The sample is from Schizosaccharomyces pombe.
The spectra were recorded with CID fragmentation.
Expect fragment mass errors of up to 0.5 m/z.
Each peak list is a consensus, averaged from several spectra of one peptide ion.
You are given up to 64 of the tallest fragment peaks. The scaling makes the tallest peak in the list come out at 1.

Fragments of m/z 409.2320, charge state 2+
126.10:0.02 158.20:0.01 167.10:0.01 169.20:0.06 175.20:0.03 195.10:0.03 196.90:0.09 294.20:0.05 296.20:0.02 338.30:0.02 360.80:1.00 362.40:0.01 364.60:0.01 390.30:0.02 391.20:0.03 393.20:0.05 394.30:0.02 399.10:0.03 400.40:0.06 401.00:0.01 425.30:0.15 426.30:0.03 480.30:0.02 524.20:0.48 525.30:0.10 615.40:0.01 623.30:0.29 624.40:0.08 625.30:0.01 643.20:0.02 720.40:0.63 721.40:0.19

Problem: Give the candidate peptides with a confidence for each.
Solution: PPVVSYR, almost certain

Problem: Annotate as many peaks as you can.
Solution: 360.80 y6++, 720.40 y6, 524.20 y4, 623.30 y5, 721.40 y6 isotope, 425.30 y3, 525.30 y4 isotope, 624.40 y5 isotope, 400.40 prec-H2O++, 393.20 b4, 294.20 b3, 195.10 b2, 426.30 y3 isotope, 175.20 y1, 480.30 b5, 167.10 a2